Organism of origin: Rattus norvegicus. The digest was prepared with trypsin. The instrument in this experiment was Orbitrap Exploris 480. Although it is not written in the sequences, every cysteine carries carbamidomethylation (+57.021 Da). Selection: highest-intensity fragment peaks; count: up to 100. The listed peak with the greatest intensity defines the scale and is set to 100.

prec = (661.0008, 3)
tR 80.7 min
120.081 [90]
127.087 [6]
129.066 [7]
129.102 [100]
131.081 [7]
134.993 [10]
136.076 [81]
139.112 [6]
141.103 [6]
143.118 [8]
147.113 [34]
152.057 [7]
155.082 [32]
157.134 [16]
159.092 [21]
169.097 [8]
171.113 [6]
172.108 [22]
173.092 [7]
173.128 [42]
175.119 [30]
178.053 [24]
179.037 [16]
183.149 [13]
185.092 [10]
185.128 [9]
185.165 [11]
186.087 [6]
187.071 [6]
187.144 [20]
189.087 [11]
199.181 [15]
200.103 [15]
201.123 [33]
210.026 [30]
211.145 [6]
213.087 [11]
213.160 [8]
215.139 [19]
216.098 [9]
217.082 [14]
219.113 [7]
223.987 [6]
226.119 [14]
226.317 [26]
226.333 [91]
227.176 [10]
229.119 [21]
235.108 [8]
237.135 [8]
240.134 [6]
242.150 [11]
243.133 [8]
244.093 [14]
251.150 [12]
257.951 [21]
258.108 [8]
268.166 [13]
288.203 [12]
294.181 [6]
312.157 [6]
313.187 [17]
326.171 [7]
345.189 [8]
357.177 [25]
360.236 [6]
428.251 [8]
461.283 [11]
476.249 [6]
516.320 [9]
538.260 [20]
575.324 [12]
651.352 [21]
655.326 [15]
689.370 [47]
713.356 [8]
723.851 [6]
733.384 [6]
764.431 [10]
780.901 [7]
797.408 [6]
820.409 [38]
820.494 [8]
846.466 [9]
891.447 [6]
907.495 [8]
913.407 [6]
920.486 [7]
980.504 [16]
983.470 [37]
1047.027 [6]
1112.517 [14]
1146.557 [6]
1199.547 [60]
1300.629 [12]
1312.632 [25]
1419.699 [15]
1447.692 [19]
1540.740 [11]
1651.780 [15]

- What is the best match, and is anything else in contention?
  QALQDLLSEYMNNTGRK
Conf.: very strong

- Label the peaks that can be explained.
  [(129.102, "y1-H2O"), (136.076, "imm Y"), (147.113, "y1"), (172.108, "a2"), (200.103, "b2"), (313.187, "b3"), (345.189, "y6++"), (357.177, "LQD internal"), (360.236, "y3"), (461.283, "y4"), (538.260, "b5-H2O"), (575.324, "y5"), (651.352, "b6-H2O"), (655.326, "p-NH3+++"), (689.370, "y6"), (713.356, "y12++"), (764.431, "b7-H2O"), (820.409, "y7"), (891.447, "y15++"), (980.504, "b9-H2O"), (983.470, "y8"), (1112.517, "y9"), (1199.547, "y10"), (1312.632, "y11"), (1540.740, "y13"), (1651.780, "y14-NH3")]